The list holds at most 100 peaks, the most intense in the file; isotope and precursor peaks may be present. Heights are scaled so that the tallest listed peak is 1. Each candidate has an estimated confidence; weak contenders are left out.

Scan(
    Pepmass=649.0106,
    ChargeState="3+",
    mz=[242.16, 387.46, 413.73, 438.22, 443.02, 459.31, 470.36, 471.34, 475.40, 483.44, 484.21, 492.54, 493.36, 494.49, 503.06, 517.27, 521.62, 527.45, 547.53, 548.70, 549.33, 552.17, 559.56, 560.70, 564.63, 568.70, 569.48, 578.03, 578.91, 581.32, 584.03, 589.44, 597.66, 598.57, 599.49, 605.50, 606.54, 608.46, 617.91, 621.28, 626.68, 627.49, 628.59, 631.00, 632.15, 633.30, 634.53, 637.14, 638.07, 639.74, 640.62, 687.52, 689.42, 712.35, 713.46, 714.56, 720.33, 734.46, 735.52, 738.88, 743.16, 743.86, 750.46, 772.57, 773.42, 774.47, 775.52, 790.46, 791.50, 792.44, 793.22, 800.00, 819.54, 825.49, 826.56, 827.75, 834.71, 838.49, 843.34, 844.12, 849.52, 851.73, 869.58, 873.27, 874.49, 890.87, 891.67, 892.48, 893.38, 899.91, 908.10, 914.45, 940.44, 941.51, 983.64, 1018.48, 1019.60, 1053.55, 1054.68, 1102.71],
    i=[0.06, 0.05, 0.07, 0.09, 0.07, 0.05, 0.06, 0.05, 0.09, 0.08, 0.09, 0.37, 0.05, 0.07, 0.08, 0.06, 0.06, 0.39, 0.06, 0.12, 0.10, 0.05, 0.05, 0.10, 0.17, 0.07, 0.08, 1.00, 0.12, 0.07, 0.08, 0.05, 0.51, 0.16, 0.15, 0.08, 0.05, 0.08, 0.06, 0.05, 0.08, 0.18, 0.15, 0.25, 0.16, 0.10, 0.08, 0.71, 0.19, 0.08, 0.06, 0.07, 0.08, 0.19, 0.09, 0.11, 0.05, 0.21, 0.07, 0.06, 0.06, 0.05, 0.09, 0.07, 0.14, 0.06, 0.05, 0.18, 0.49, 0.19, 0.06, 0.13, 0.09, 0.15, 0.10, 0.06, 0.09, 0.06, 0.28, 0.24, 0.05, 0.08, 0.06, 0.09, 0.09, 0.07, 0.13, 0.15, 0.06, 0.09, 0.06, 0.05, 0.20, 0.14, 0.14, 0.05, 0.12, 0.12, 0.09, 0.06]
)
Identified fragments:
m/z 242.16: b2
m/z 470.36: b4
m/z 475.40: y4
m/z 527.45: b9++
m/z 560.70: y11++
m/z 578.03: b10++
m/z 581.32: b5-H2O
m/z 597.66: b11-H2O++
m/z 712.35: b6
m/z 713.46: b6 iso1
m/z 734.46: y7
m/z 735.52: y7 iso1
m/z 773.42: y8-H2O
m/z 791.50: y8
m/z 792.44: y8 iso1
m/z 825.49: b7
m/z 826.56: b7 iso1
m/z 892.48: y9
m/z 893.38: y9 iso1
m/z 899.91: b17++
m/z 940.44: b8
m/z 941.51: b8 iso1
m/z 1053.55: b9
m/z 1054.68: b9 iso1
First choice: IQDIEIIDLTGSGDNTLK
Confidence in the match: 99%
Not ruled out: none in contention
Modified residues: none; Elemental formula: C83H141N21O32; Error: +2.5 ppm; Share of listed intensity explained: 38%; Observed mass: 1944.010 Da; Order not shown by the fragments: I1-Q2, D3-I4, E5-I6, S12-D14, N15-L17

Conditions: Organisms in this study: Bathymodiolus thermophilus and Bathymodiolus azoricus. The sample: material: gill tissue. Enzyme used for proteolysis: trypsin. Fragments were measured at unit resolution, so match them within 0.5 m/z.